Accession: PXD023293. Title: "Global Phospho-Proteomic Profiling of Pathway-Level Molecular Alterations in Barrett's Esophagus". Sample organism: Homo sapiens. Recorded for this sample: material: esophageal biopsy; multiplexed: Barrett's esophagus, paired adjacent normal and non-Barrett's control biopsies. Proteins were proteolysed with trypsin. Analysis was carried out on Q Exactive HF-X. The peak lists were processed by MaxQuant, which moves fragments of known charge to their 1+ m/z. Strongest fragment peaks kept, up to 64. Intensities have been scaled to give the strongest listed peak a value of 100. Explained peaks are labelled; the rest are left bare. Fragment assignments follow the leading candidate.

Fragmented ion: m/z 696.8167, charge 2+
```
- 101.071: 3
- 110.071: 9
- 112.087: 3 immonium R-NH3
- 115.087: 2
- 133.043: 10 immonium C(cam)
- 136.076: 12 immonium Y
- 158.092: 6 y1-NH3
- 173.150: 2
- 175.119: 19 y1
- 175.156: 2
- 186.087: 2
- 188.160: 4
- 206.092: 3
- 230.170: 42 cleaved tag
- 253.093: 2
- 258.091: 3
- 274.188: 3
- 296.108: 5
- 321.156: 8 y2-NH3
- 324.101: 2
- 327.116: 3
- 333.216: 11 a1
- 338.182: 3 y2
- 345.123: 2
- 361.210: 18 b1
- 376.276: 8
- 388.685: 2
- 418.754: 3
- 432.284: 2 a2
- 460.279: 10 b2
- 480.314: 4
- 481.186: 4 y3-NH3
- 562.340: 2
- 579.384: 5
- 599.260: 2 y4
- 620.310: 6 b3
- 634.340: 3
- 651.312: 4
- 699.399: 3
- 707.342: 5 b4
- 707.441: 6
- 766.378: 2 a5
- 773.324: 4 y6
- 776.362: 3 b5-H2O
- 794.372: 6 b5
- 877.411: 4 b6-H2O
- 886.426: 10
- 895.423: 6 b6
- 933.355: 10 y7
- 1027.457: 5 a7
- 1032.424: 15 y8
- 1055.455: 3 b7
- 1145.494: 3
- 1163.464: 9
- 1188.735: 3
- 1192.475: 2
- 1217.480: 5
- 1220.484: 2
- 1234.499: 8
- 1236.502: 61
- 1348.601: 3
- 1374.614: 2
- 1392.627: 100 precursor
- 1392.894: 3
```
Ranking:
1. [+229.1629]-MVC[+57.0215]SSTC[+57.0215]YR	99%
Mods: a TMT 6/10/11-plex tag on the N-terminus, carbamidomethylation on C3 and carbamidomethylation on C7
Explained intensity: 62%
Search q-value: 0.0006
Source protein: Serine--tRNA ligase, mitochondrial (SARS2, Q9NP81)
Position in protein: 322-330
Protein's organism: Homo sapiens